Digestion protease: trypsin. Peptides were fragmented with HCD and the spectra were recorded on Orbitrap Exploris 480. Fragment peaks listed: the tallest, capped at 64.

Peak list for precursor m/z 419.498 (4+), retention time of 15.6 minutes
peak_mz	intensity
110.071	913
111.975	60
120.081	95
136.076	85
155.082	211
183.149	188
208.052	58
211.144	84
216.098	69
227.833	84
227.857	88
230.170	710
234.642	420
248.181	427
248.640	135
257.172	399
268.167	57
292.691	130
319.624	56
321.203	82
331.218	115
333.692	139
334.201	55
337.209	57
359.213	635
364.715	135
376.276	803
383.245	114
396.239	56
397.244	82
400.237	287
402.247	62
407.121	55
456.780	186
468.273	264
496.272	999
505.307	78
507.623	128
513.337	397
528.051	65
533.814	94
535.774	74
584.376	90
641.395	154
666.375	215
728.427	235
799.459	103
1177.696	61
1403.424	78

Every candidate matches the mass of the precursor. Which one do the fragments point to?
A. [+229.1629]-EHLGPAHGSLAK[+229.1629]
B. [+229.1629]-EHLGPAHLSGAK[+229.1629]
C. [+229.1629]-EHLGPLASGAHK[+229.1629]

Choice C ([+229.1629]-EHLGPLASGAHK[+229.1629]).

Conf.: 99%
Annotation: 496.272 (b2); 110.071 (imm H); 376.276 (y1); 230.170 (cleaved tag); 359.213 (b1); 257.172 (y2^2); 513.337 (y2); 400.237 (y6^2); 468.273 (a2); 728.427 (y5); 666.375 (b4); 155.082 (int. GP); 183.149 (int. PL-28); 456.780 (y7^2); 641.395 (y4); 333.692 (b4^2); 364.715 (y5^2); 248.640 (b2^2); 292.691 (y3^2); 331.218 (a1); 799.459 (y6); 533.814 (y9^2); 584.376 (y3); 211.144 (int. PL); 321.203 (y4^2); 505.307 (y8^2); 216.098 (int. ASG); 268.167 (int. LGP); 337.209 (y8^3)